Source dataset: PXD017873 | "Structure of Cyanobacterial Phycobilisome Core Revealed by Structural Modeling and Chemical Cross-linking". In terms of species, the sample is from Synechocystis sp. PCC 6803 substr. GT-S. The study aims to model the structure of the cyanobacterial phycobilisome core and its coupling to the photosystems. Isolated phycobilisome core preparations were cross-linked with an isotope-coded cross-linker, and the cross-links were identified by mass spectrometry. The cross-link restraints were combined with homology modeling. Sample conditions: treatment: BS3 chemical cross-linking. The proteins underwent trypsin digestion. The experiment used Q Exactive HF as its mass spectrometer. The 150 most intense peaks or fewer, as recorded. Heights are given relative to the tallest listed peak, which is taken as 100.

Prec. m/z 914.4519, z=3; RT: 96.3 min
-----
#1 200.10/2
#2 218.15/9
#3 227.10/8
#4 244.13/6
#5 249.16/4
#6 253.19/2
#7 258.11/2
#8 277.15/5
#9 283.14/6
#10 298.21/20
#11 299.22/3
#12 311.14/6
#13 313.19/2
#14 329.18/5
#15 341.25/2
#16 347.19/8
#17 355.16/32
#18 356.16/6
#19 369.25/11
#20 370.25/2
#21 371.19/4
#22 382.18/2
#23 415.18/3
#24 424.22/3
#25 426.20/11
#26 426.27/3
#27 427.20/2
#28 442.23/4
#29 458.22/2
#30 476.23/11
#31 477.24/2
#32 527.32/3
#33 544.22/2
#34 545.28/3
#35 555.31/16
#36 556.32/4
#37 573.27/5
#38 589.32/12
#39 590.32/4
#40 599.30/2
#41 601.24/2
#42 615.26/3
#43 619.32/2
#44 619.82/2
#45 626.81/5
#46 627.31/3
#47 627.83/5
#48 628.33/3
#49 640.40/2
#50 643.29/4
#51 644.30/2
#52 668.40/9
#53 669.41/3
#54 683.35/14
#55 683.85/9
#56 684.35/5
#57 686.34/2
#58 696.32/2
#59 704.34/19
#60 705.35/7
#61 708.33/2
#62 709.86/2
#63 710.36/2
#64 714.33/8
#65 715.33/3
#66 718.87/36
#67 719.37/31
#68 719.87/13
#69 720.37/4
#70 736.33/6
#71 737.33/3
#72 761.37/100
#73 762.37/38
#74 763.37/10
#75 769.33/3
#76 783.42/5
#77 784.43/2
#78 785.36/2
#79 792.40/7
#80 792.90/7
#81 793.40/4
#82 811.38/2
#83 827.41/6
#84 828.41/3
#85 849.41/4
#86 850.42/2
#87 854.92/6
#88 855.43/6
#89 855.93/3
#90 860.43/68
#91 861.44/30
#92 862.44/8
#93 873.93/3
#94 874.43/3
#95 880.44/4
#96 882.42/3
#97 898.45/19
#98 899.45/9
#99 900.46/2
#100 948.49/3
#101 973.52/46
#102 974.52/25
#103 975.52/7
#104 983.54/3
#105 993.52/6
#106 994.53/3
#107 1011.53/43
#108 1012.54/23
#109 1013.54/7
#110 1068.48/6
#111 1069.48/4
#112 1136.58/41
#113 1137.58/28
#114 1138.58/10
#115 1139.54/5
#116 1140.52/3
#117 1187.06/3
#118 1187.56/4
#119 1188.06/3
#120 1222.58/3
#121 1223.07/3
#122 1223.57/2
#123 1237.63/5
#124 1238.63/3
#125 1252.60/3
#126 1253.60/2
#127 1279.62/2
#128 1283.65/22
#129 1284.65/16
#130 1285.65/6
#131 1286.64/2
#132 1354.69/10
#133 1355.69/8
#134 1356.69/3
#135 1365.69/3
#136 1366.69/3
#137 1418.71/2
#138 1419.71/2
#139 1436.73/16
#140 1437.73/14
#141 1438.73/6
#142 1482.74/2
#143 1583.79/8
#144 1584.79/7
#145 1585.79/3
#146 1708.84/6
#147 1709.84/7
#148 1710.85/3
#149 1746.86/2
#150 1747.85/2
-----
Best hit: unidentified